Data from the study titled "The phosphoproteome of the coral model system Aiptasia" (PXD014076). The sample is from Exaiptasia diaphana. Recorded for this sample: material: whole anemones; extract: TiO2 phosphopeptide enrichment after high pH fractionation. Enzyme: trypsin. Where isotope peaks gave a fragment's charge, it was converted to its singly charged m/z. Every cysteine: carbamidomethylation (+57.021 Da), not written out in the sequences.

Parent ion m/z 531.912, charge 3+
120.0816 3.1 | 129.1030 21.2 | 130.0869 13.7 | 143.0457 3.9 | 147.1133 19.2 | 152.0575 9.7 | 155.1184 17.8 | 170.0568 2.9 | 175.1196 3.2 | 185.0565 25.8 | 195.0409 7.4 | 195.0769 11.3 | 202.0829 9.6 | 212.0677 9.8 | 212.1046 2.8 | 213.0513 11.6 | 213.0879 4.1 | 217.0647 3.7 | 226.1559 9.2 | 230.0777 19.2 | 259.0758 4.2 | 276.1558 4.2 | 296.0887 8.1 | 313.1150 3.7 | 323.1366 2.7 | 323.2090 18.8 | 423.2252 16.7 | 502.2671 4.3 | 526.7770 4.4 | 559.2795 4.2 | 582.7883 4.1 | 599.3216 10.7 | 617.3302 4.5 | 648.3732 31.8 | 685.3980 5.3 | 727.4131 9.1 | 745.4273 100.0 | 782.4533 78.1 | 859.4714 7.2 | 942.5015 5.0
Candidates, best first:
1. DNTEQM[Oxidation]NPPKFEK	very strong
Modifications: oxidation on M6; Chemical formula: C67H104N18O25S; Theoretical neutral mass: 1592.7141 Da; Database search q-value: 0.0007; Observed mass: 1592.714 Da
Interpreted peaks: y_6 (745.4273), y_5 (648.3732), y_1-H2O (129.1030), y_1 (147.1133), b_2 (230.0777), internal-PPK (323.2090), y_3 (423.2252), y_1-NH3 (130.0869), b_2-NH3 (213.0513), internal-PPKFE (599.3216), b_2-H2O (212.0677), a_2 (202.0829), internal-PK (226.1559), y_6-H2O (727.4131), y_7 (859.4714), y_8-CH4SO (942.5015), internal-PKFE (502.2671), y_2 (276.1558), b_3-H2O (313.1150), imm F (120.0816), internal-NP (212.1046)